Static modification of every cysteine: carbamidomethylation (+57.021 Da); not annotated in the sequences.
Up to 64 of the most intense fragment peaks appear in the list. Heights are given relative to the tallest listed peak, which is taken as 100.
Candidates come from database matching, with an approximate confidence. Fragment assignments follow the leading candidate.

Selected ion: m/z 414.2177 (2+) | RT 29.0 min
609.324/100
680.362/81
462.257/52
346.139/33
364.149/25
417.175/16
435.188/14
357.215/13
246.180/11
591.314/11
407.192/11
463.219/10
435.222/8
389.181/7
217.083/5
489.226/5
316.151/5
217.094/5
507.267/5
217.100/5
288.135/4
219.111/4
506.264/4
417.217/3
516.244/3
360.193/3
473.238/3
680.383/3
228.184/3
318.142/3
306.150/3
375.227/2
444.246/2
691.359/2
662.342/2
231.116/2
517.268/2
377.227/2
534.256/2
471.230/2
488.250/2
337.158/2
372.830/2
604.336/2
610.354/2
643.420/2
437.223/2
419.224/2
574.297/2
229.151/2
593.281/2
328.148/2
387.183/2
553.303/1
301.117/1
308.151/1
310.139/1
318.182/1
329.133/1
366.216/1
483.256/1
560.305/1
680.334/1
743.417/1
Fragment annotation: 246.180: y2 +VK | 375.227: y3 +E | 462.257: y4 +S | 609.324: y5 +F | 680.362: y6 +A | 219.111: b2 +FA | 229.151: y2-17 | 357.215: y3-18 | 444.246: y4-18 | 591.314: y5-18 | 662.342: y6-18 | 217.083: int SE | 316.151: int SEV | 346.139: int FSE-18 | 364.149: int FSE | 435.188: int AFSE | 463.219: int FSEV
Plausible peptides: {"FAFSEVK": "99%"}
PTMs: none; Formula: C40H58N8O11; Calculated mass: 826.4225 Da; Precursor mass error: -2.0 ppm; Share of listed intensity explained: 73%; Cleavages seen: 5 of 6; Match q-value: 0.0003; Observed mass: 826.421 Da

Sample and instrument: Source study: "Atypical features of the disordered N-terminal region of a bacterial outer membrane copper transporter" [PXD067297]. Origin (species): Caulobacter vibrioides NA1000. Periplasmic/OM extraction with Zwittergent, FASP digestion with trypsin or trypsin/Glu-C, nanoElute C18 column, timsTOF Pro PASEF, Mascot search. Recorded for this sample: strain: NA1000; medium: PYE. For digestion, trypsin was used. The instrument in this experiment was timsTOF Pro.